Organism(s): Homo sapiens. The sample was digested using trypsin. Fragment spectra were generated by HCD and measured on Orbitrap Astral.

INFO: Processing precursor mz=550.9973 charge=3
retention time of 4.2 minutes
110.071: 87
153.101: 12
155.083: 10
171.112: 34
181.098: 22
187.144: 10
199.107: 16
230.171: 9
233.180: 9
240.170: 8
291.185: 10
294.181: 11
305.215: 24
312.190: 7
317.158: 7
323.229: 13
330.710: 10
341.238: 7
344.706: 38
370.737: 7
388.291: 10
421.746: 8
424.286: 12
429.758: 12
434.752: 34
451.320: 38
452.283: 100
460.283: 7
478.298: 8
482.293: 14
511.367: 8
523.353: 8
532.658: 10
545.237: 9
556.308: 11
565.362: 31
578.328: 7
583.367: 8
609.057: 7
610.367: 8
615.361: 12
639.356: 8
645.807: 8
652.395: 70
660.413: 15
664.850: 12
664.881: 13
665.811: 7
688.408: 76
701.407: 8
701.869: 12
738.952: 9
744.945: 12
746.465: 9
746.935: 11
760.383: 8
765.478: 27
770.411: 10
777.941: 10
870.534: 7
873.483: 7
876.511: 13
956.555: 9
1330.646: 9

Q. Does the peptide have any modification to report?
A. Yes, the peptide has a TMTpro tag on the N-terminus and a TMTpro tag on K9.

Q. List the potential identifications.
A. (tmtpro)-FVHPTLSNK(tmtpro)
Posterior probability: 99%

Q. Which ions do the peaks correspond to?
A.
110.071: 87 immonium H
153.101: 12 none
155.083: 10 none
171.112: 34 int(PT-CO)
181.098: 22 int(PT-H2O)
187.144: 10 none
199.107: 16 int(PT)
230.171: 9 none
233.180: 9 none
240.170: 8 none
291.185: 10 none
294.181: 11 int(PTL-H2O)
305.215: 24 whole tag
312.190: 7 int(PTL)
317.158: 7 none
323.229: 13 none
330.710: 10 none
341.238: 7 none
344.706: 38 b3 2+
370.737: 7 none
388.291: 10 none
421.746: 8 none
424.286: 12 a1
429.758: 12 none
434.752: 34 b5-H2O 2+
451.320: 38 y1
452.283: 100 b1
460.283: 7 none
478.298: 8 none
482.293: 14 y6 2+
511.367: 8 none
523.353: 8 a2
532.658: 10 none
545.237: 9 none
556.308: 11 none
565.362: 31 y2
578.328: 7 none
583.367: 8 none
609.057: 7 none
610.367: 8 none
615.361: 12 none
639.356: 8 none
645.807: 8 none
652.395: 70 y3
660.413: 15 a3
664.850: 12 none
664.881: 13 none
665.811: 7 none
688.408: 76 b3
701.407: 8 none
701.869: 12 none
738.952: 9 none
744.945: 12 none
746.465: 9 none
746.935: 11 none
760.383: 8 none
765.478: 27 y4
770.411: 10 none
777.941: 10 none
870.534: 7 none
873.483: 7 none
876.511: 13 none
956.555: 9 none
1330.646: 9 none

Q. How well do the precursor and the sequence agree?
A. Theory gives m/z 550.9990; the error is then -3.0 ppm.